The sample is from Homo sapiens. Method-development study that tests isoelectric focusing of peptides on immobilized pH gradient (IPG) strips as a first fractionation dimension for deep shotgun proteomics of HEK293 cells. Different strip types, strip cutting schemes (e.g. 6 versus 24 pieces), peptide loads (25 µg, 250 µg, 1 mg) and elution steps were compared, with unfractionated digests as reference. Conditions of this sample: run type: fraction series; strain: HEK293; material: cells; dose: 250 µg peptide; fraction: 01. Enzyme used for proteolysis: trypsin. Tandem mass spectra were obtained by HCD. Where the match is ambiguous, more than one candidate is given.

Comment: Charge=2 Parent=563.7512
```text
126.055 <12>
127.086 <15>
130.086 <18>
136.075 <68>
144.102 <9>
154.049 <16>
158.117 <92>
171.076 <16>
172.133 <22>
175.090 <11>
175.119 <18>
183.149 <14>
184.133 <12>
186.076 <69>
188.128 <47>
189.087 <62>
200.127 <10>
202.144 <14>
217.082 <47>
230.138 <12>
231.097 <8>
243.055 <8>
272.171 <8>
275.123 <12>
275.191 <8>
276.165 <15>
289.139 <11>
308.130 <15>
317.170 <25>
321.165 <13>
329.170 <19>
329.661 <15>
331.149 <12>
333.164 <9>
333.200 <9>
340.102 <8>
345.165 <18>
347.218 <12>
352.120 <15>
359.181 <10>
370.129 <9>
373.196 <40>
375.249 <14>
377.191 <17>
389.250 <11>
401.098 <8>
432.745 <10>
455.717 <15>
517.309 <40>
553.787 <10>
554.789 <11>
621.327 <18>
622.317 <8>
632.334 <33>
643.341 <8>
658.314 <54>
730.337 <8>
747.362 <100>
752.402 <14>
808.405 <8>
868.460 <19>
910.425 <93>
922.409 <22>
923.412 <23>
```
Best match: SEYN[Deamidated]DQLTR
Match confidence: 99%
Chemical formula: C46H71N13O20
Precursor error: -5.3 ppm
Backbone bonds with an ion: 7 of 8
Organism: Homo sapiens
Precursor neutral mass: 1125.488 Da
Stretches of unproven order: S1-E2
Assigned peaks: Imm-Y (136.08), y1 (175.12), a2 (189.09), b2 (217.08), y2 (276.17), y3 (389.25), y7^2 (455.72), y4 (517.31), y5 (632.33), y6-NH3 (730.34), y6 (747.36), y7 (910.43)